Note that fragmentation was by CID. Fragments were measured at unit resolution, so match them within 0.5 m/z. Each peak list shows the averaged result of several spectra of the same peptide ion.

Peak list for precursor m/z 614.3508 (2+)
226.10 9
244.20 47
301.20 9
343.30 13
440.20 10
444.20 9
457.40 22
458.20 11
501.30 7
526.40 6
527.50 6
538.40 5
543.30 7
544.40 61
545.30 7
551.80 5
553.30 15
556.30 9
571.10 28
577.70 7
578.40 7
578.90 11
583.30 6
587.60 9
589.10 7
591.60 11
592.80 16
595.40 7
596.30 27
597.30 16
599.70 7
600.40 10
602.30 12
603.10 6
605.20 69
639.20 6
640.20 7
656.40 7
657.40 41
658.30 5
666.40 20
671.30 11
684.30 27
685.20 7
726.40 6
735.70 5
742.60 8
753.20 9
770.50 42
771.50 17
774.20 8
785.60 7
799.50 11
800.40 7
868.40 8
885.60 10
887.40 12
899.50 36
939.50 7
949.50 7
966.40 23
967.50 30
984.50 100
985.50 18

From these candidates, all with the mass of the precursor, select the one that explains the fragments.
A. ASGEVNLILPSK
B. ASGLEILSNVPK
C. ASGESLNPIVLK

B = ASGLEILSNVPK. Matched ions (b and y): 3 for A, 13 for B and 2 for C.

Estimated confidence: 99%
Peak annotations: 226.10: y_2-H2O, 244.20: y_2, 301.20: a_4, 343.30: y_3, 440.20: b_5-H2O or y_4-NH3, 457.40: y_4, 543.30: a_6, 544.40: y_5, 545.30: y_5 iso1, 553.30: b_6-H2O, 578.90: y_11++, 605.20: precursor-H2O++, 656.40: a_7, 657.40: y_6, 658.30: y_6 iso1, 666.40: b_7-H2O, 684.30: b_7, 685.20: b_7 iso1, 770.50: y_7, 868.40: b_9-NH3, 885.60: b_9, 899.50: y_8, 966.40: b_10-H2O, 967.50: b_10-NH3, 984.50: b_10, 985.50: b_10 iso1